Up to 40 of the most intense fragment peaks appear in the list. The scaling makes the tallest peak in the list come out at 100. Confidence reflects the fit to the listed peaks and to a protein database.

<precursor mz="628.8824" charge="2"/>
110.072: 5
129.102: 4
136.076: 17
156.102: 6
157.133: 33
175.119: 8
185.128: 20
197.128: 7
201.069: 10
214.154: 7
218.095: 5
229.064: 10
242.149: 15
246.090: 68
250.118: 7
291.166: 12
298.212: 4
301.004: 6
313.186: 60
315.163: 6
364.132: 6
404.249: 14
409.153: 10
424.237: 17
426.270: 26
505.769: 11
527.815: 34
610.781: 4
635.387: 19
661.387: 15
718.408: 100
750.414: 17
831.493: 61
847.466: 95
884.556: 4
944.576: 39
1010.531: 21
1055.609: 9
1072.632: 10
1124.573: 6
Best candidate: AIQLLGGK(lac)LGSK (strong)
Modified residues: lactylation on K8 | Chemical formula: C56H101N15O17 | Monoisotopic mass: 1255.7500 Da | Precursor error: +0.2 ppm | Explained intensity: 58% | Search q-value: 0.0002 | Protein match: fumarate hydratase (LOC113211942, A0A6J1T3T7) | Order taken from the database: A1-I2, G7-K8, G10-K12
Fragment assignments: 291.17 -> y3 | 404.25 -> y4 | 661.39 -> y6 | 718.41 -> y7 | 831.49 -> y8 | 944.58 -> y9 | 1072.63 -> y10 | 185.13 -> b2 | 313.19 -> b3 | 426.27 -> b4 | 129.10 -> y1-H2O | 1055.61 -> y10-NH3 | 527.82 -> y10-H2O++ | 635.39 -> b7-H2O | 157.13 -> a2 | 214.15 -> IQ-CO internal | 242.15 -> IQ internal | 315.16 -> GGK(lac) internal

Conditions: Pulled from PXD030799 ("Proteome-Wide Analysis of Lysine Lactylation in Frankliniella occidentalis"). In terms of species, the sample is from Frankliniella sp. BIOUG14947-G11. The sample: material: whole insect; extract: anti-lactyllysine immunoaffinity enrichment. The protein sample was treated with trypsin for digestion. Note that the data were acquired on Q Exactive HF with HCD fragmentation.